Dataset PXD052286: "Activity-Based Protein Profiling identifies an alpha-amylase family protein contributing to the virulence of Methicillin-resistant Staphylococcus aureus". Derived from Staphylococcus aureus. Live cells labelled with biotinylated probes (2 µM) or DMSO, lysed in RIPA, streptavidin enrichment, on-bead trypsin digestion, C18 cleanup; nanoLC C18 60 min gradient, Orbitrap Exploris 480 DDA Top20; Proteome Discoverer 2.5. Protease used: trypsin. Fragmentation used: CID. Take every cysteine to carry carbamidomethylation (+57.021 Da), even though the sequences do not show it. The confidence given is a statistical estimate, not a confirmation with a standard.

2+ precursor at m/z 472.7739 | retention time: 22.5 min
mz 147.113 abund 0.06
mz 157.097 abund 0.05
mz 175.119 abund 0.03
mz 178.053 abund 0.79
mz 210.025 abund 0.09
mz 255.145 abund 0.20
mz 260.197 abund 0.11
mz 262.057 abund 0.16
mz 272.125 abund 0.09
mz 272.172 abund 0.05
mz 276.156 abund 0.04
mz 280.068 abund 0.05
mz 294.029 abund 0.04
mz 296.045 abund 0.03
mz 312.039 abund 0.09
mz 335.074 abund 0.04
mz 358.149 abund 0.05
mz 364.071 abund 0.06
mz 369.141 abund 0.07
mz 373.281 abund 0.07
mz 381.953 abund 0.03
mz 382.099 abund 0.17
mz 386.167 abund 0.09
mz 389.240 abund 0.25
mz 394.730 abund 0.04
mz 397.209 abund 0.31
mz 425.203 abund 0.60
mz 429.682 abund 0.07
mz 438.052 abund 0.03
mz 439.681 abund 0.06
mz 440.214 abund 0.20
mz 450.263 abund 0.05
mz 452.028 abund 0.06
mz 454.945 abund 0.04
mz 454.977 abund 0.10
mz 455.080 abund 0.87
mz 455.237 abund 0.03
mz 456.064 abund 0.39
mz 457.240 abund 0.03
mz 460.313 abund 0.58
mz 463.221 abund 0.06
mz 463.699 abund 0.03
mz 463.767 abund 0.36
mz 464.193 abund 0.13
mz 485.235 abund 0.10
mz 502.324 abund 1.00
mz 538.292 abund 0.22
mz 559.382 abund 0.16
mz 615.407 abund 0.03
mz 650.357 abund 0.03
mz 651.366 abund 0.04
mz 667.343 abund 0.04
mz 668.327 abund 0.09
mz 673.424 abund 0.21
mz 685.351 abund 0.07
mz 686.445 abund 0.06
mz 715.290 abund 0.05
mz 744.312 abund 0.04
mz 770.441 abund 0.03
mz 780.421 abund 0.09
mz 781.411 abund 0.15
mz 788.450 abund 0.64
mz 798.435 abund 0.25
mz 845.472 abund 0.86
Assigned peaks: y1 +K at 147.113; y2 +I at 260.197; y3 +L at 373.281; y4 +S at 460.313; y5 +V at 559.382; y6 +N at 673.424; y7 +D at 788.450; y7^2+ at 394.730; y8 +G at 845.472; b2 +VG at 157.097; b3 +D at 272.125; b4 +N at 386.167; b5 +V at 485.235; b7 +SL at 685.351; b8 +I at 798.435; y7-H2O at 770.441; b4-NH3 at 369.141; b7-H2O at 667.343; b7-NH3 at 668.327; b8-H2O at 780.421; b8-NH3 at 781.411; a5 at 457.240; prec-H2O^2+ at 463.767
Candidates, best first:
- VGDNVSLIK: 99%
Modified residues: none
Formula: C41H73N11O14
Intensity explained: 39%
Precursor neutral mass: 943.533 Da
Residues the ladder does not order: none